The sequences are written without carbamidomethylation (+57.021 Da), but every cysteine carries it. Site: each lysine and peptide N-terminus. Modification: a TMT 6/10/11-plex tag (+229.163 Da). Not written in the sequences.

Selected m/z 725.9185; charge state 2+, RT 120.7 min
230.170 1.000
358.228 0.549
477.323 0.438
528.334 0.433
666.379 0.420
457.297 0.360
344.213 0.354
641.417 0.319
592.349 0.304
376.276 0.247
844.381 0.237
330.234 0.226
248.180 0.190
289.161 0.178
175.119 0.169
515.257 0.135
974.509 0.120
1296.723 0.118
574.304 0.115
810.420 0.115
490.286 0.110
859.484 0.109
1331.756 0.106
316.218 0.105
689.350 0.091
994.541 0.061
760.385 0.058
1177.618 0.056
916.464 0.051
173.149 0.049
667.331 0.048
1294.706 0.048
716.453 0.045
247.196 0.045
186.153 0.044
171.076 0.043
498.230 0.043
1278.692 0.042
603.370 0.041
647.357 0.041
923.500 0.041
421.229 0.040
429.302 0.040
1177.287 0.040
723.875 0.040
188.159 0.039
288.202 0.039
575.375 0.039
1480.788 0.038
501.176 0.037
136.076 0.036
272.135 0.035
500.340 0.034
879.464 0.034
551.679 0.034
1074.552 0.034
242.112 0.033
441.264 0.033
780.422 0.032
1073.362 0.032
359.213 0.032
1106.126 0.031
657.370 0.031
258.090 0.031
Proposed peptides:
- QVALW(diox)DTK [90%]
PTMs: dioxidation on W5
Calculated monoisotopic mass: 1449.8233 Da
Precursor mass error: -0.6 ppm
Share of listed intensity explained: 54%
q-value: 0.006
Source protein: Coronin-1A (CORO1A, P31146)
Location: 246-253
Taxon: Homo sapiens
Order not fixed by the main ion series: none
Explained peaks: tag ion 230.170, b(1) 358.228, y(2) 477.323, b(3) 528.334, b(2) 457.297, b(4) 641.417, y(3) 592.349, y(1) 376.276, a(1) 330.234, b(6) 974.509, y(4) 810.420, b(5) 859.484, y(6) 994.541, y(5) 923.500, a(2) 429.302, a(3) 500.340

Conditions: The sample was taken from Homo sapiens. Sample conditions: material: lung tissue; clinical group: never-smoker lung adenocarcinoma without EGFR or ALK alteration; extract: tryptic peptides, high-pH reversed-phase fraction, global proteome; fraction: 2. Enzymatic digestion was performed using trypsin. Fragmentation by HCD; spectra measured on Q Exactive.